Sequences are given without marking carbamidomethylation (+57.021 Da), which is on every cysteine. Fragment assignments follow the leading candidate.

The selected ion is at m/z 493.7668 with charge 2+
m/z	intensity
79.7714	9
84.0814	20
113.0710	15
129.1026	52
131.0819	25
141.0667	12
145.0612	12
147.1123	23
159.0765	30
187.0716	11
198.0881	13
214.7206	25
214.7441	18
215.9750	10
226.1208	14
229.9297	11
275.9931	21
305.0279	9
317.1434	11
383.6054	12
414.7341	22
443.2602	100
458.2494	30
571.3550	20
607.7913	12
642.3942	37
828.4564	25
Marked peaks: 84.0814 (immonium K-NH3); 129.1026 (y1-H2O); 131.0819 (a2); 141.0667 (b2-H2O); 145.0612 (internal SG); 147.1123 (y1); 159.0765 (b2); 187.0716 (internal GE); 198.0881 (b3-H2O); 226.1208 (internal PQ); 414.7341 (y8 2+); 443.2602 (y4); 458.2494 (y9 2+); 571.3550 (y5); 642.3942 (y6); 828.4564 (y8)
Top candidate: ASGEAKPQAK
Confidence: confident
Mods: none | Molecular formula: C41H71N13O15 | Calculated monoisotopic mass: 985.5193 Da | Precursor error: -0.2 ppm | From protein: Histone H1.2 (H1-2, P15864) | Residues: 112-121 | Protein's organism: Mus musculus

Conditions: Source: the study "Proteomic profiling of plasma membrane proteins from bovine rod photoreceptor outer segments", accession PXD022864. Species in the dataset: Bos taurus and Mus musculus. The sample: material: retina serial section; section number: 5. The sample was digested using trypsin. Setup: Q Exactive HF, HCD.